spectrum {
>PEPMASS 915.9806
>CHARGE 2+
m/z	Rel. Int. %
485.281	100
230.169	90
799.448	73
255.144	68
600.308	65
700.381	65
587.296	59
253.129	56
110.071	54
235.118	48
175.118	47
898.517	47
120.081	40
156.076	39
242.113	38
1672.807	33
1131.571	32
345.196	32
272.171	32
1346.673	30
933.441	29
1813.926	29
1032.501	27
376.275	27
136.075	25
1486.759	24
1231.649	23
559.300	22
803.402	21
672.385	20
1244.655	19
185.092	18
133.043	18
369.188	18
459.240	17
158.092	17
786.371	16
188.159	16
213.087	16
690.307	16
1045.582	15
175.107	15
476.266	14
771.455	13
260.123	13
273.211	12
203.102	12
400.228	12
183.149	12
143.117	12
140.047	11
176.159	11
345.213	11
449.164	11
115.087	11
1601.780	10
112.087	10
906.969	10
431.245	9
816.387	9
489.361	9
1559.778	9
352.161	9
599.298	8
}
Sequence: (+229.16)-DNQLVVFADDVNPR
Reliability: near certain
Next best: n/a
Backbone bonds with an ion: 11 of 13
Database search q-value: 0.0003
Protein: Splicing factor 3B subunit 3 (NEMVEDRAFT_v1g238290, A7RHF3)
Position in protein: 988-1001
Observed mass: 1829.947 Da
Fragment matches: [(112.087, "R-NH3 immonium"), (120.081, "F immonium"), (158.092, "y1-NH3"), (175.118, "y1"), (230.169, "tag ion"), (255.144, "y2-NH3"), (272.171, "y2"), (345.196, "b1"), (369.188, "y3-NH3"), (431.245, "a2"), (449.164, "FADD internal"), (459.240, "b2"), (485.281, "y4"), (559.300, "a3"), (587.296, "b3"), (600.308, "y5"), (672.385, "a4"), (700.381, "b4"), (771.455, "a5"), (786.371, "y7"), (799.448, "b5"), (898.517, "b6"), (906.969, "prec-H2O++"), (933.441, "y8"), (1032.501, "y9"), (1045.582, "b7"), (1131.571, "y10"), (1231.649, "b9"), (1244.655, "y11"), (1346.673, "b10"), (1486.759, "y13"), (1559.778, "b12")]

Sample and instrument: Sampled organism(s): Nematostella vectensis. Mesoglea decellularized with N-lauryl-sarcosinate and water washes; proteins solubilized in 1 M DTT at 90 °C, TCA precipitated, SP3 trypsin digestion, TMT10plex labelling pooled as TMT9plex, offline high pH RP fractionation, LC-MS/MS on Q Exactive. Experimental condition: material: decellularized mesoglea (extracellular matrix). The sample was digested using trypsin. Tandem mass spectra were obtained on Q Exactive.